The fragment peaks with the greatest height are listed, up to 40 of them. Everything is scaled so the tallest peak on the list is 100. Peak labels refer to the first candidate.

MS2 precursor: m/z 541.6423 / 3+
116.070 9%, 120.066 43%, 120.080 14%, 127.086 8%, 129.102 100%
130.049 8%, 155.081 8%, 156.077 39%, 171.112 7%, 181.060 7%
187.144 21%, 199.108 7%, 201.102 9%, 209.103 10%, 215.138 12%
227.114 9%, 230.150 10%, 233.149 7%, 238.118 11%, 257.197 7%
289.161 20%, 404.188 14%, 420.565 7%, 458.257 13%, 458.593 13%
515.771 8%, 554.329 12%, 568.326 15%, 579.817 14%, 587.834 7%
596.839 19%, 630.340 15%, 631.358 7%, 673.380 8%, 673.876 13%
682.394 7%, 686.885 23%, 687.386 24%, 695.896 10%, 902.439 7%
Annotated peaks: y1 120.07, y2 233.15, b2 215.14, b9²⁺ 568.33, b10²⁺ 596.84, b12²⁺ 695.90, b10-H2O²⁺ 587.83, b12-H2O²⁺ 686.89, b12-NH3²⁺ 687.39, a2 187.14, Imm-F 120.08
Rank 1: LTKKFSRHHGPTIT
Probability correct: 0.90
Alternatives: nothing close
Formula: C73H119N23O19; Mass error: -0.1 ppm; Intensity explained: 33%; Bond coverage: 5 of 13; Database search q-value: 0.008; From protein: Protein AMBP (AMBP, P02760); Residues: 134-147; Species: Homo sapiens; Observed mass: 1621.905 Da

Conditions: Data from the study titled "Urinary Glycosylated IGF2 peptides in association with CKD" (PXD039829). This sample is of Homo sapiens origin. Urine diluted with urea/NH4OH/SDS, 20 kDa ultrafiltration, PD-10 desalting, lyophilised, reconstituted in water; CE-MS/MS on Orbitrap Velos, positive mode, HCD top 20. Sample details: material: urine; method: CE-MS/MS, Orbitrap Velos, positive mode, HCD. Undigested sample; no protease applied.